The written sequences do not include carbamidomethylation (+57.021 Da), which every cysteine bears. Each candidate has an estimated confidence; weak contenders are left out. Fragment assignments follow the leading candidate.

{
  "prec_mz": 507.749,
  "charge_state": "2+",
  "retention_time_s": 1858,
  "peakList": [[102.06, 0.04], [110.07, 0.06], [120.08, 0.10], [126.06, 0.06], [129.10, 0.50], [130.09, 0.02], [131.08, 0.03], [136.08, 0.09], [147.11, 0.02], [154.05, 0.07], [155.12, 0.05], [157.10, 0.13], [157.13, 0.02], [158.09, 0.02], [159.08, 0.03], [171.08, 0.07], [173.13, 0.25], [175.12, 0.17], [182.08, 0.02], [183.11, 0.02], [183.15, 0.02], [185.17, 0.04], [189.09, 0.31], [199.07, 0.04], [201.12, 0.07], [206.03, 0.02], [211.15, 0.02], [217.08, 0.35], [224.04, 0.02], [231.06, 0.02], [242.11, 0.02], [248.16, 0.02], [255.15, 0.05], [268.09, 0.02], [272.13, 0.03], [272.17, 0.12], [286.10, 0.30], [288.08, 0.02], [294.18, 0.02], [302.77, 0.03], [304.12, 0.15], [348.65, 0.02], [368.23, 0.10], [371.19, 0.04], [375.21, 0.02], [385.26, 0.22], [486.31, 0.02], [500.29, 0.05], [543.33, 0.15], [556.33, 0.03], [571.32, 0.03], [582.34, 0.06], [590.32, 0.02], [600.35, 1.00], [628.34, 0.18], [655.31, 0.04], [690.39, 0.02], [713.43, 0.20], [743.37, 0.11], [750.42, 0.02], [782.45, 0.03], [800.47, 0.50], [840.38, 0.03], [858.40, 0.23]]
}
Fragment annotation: a2 129.10, b2 157.10, y1-NH3 158.09, y1 175.12, y2-NH3 255.15, b3 272.13, y2 272.17, internal DDG 288.08, y3-NH3 368.23, y3 385.26, y4 500.29, y5 571.32, y6 628.34, y7 743.37, b9 840.38, y8 858.40
Putative IDs:
1. GVDDGADIPR (0.99)
Calculated monoisotopic mass: 1013.4778 Da
Explained intensity: 30%
Bonds covered: 8 of 9
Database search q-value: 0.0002
Precursor neutral mass: 1013.483 Da

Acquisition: The study covers Mus musculus and Rattus norvegicus. Digestion was done with trypsin. Peptides were fragmented with HCD.